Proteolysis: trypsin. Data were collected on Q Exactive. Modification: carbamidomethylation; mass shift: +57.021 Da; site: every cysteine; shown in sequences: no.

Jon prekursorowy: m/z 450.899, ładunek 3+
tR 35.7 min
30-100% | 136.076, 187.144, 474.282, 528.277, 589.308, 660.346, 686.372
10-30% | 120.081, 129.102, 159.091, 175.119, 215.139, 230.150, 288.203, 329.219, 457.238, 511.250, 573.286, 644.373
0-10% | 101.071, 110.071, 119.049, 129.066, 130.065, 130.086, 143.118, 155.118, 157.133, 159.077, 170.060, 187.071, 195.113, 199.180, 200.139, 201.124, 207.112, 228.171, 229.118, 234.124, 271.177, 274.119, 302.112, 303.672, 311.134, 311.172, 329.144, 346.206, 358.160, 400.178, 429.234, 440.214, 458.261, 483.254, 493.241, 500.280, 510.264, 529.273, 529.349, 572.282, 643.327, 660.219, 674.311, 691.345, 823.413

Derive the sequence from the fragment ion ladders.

A precursor at m/z 450.899 with charge 3+ means a neutral mass of 1349.675 Da.

With water plus a proton (19.018) as the starting point, the y ladder from the C-terminus reads:
y1 175.119: +156.101 = R
y2 288.203: +113.084 = L/I
y3 474.282: +186.079 = W
y4 589.308: +115.026 = D
y5 660.346: +71.038 = A
y6 823.413: +163.067 = Y
The whole peptide (MH+) lies 527.27 above the last y ion, matching a gap (residues unknown)

From the N-terminus, the b series, with one proton (1.007) as its origin:
b2 200.139: +199.132 = maybe A + K; order not shown
b4 457.238: +257.099 = maybe A + W, or C(+57.02) + P, or E + Q; order not shown
b5 528.277: +71.039 = A
b6 691.345: +163.068 = Y

What the steps support is <199.132><257.099>AYADWLR; they leave the rest open. Read L as L or I.

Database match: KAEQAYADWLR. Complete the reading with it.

The gap of 199.132 is KA, calculated 199.132.
The gap of 257.099 is EQ, calculated 257.101.
The whole peptide comes to 1349.673 Da, against 1349.675 measured.

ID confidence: near certain
Annotated peaks:
imm Y: 136.08
y5: 660.35
y3: 474.28
y4: 589.31
b5: 528.28
y1: 175.12
b5-NH3: 511.25
b4: 457.24
imm W: 159.09
y2: 288.20
y6: 823.41
imm Q: 101.07
b6: 691.35
b4-NH3: 440.21
y2-NH3: 271.18
int AEQ: 329.14
b5-H2O: 510.26
b2: 200.14
a5: 500.28
b3-H2O: 311.17
int DW: 302.11
int AD: 187.07
int AEQ-H2O: 311.13
int DW-CO: 274.12
b6-NH3: 674.31
int AD-CO: 159.08
y4-NH3: 572.28